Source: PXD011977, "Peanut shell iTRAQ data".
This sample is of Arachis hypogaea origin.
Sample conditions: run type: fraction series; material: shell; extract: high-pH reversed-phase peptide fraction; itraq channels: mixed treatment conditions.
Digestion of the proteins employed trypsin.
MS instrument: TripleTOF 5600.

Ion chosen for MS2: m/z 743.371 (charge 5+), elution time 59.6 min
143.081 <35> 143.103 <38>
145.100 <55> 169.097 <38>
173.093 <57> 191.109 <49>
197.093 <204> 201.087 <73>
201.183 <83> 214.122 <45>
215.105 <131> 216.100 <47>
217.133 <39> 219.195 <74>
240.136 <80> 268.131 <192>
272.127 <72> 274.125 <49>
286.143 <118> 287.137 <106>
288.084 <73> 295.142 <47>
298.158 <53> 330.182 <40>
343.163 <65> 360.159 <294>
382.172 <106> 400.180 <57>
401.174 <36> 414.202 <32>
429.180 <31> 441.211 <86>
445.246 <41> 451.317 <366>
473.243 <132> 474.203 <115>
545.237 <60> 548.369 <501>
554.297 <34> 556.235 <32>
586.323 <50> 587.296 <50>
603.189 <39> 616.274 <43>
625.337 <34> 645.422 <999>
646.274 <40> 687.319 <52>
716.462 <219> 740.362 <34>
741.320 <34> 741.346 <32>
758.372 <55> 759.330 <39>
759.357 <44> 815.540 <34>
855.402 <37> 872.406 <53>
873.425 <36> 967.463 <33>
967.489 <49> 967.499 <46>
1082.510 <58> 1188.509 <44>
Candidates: {"[+42.0106]-ATANPFDLLGDDAEDPSQQLAAAEAMAAAVAPPK[+304.2054]": "probable, 90%"}
Chemical formula: C154[13C]7H254N41[15N]O56S
Theoretical neutral mass: 3711.8245 Da
Explained intensity: 63%
Bond coverage: 10 of 33
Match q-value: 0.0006
Fragment ions: 645.422 y(3), 548.369 y(2), 451.317 y(1), 716.462 y(4), 197.093 b(2)-H2O, 268.131 b(3)-H2O, 215.105 b(2), 286.143 b(3), 287.137 int(TAN), 382.172 b(4)-H2O, 441.211 int(PSQQ), 201.087 int(AE), 288.084 int(GDD), 343.163 int(AAAE), 173.093 int(TA), 400.180 b(4), 872.406 b(8), 586.323 int(PFDLL), 967.489 b(9)-H2O, 759.330 b(7), 169.097 int(AP), 855.402 b(8)-NH3, 143.081 int(AA), 815.540 y(5), 741.320 b(7)-H2O